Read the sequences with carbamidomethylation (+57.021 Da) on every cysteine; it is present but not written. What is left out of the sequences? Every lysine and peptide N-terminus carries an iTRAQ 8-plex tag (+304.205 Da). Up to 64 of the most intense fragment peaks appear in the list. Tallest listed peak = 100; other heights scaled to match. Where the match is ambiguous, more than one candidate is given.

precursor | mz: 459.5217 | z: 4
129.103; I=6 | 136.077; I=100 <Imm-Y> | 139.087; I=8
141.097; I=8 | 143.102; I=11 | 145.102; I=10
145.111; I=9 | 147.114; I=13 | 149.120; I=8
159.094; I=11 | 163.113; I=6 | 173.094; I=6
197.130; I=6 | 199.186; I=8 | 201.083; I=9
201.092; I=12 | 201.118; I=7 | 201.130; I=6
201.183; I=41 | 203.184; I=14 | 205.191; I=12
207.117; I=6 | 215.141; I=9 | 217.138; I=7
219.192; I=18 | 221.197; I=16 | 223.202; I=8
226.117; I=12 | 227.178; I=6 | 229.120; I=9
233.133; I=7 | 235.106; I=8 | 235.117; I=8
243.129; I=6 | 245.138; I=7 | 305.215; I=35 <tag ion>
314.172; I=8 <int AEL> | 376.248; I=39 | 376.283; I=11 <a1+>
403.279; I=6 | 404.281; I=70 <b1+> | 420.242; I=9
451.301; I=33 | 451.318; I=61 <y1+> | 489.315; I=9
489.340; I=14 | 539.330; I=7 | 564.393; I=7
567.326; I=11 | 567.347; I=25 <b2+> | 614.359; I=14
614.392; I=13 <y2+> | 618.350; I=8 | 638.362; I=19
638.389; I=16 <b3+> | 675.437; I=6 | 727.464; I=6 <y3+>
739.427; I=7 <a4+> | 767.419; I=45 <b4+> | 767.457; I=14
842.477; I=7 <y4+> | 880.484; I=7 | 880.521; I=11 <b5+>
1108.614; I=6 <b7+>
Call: VYAELIDLYK (secure, 99%)
Modified residues: only the fixed ones | Elemental formula: C73[13C]14H139N17[15N]2O23 | Calculated mass: 1834.0702 Da | Share of listed intensity explained: 44% | Taxon: Felis catus

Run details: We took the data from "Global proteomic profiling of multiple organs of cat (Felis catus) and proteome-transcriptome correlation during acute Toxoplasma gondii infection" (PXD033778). Species: Felis catus. Experimental condition: time: 7 days post-infection. The digesting enzyme was trypsin. Which instrument? TripleTOF 5600.